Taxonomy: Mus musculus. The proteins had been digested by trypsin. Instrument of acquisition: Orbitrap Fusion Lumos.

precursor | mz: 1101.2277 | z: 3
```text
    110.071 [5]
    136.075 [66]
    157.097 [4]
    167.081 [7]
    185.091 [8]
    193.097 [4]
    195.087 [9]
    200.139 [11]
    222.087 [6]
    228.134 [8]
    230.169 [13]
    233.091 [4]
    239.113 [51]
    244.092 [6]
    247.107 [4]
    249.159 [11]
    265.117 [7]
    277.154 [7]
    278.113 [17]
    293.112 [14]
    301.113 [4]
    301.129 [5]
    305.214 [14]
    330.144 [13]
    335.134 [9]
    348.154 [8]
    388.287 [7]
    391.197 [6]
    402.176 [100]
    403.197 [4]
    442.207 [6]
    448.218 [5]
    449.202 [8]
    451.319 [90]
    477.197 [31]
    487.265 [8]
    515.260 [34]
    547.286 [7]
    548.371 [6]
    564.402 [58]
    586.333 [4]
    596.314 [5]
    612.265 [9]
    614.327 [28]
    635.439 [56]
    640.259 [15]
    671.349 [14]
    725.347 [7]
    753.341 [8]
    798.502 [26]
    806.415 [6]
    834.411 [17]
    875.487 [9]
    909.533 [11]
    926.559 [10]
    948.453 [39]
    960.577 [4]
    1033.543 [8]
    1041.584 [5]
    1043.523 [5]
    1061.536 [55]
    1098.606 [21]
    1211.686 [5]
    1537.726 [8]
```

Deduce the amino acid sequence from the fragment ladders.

Precursor at m/z 1101.2277 and 3+, hence neutral mass 3300.661 Da.

The y ladder begins at 19.018 (water plus a proton) and is read from the C-terminus:
y1 451.319: +432.301 = K(+304.21)
y2 564.402: +113.083 = L/I
y3 635.439: +71.037 = A
y4 798.502: +163.063 = Y
y5 926.559: +128.057 = Q
y6 1041.584: +115.025 = D
y7 1098.606: +57.022 = G
y8 1211.686: +113.080 = L/I
Taking the last y ion from MH+ leaves 2089.98 = a stretch that the mass alone does not identify

b ions in order from the N-terminus, measured from a proton (1.007):
b2 239.113: +238.106 = a gap (could be H + T, in either order)
b3 402.176: +163.063 = Y
b4 515.260: +113.084 = L/I
b5 614.327: +99.067 = V
b6 671.349: +57.022 = G
b7 834.411: +163.062 = Y
b8 948.453: +114.042 = N
b9 1061.536: +113.083 = L/I
b(n) 1537.726: +476.190 = a stretch that the mass alone does not identify

b 1537.726 plus y 1211.686 differs from the neutral mass plus two protons by 553.26 = a stretch that the mass alone does not identify

Sequence with mass gaps: [238.106 Da]YLVGYNL[476.190 Da][553.26 Da]LGDQYALK(tmtpro). Read L as L or I.

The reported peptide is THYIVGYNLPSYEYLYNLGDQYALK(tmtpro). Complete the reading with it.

The gap of 238.106 is TH, calculated 238.107.
The gap of 476.190 is PSYE, calculated 476.191.
The gap of 553.26 is YLYN, calculated 553.254.
Whole peptide: calculated 3300.667 Da, measured 3300.661.

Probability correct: 0.99
Explained peaks: 110.071 [imm(H)], 136.075 [imm(Y)], 157.097 [internal VG], 167.081 [internal PS-H2O], 185.091 [internal PS], 200.139 [internal NL-CO], 228.134 [internal NL], 239.113 [b2], 244.092 [internal DQ], 249.159 [internal YI-CO], 265.117 [internal YE-CO], 277.154 [internal YI], 278.113 [internal YN], 293.112 [internal YE], 301.113 [internal GDQ], 301.129 [internal HY], 305.214 [whole tag], 330.144 [internal PSY-H2O], 335.134 [internal GYN], 348.154 [internal PSY], 391.197 [internal YNL], 402.176 [b3], 448.218 [internal GYNL], 451.319 [y1], 477.197 [internal PSYE], 487.265 [a4], 515.260 [b4], 564.402 [y2], 586.333 [a5], 596.314 [b5-H2O], 614.327 [b5], 635.439 [y3], 640.259 [internal PSYEY], 671.349 [b6], 753.341 [internal PSYEYL], 798.502 [y4], 806.415 [a7], 834.411 [b7], 909.533 [y5-NH3], 926.559 [y5], 948.453 [b8], 1033.543 [a9], 1041.584 [y6], 1043.523 [b9-H2O], 1061.536 [b9], 1098.606 [y7], 1211.686 [y8], 1537.726 [b13]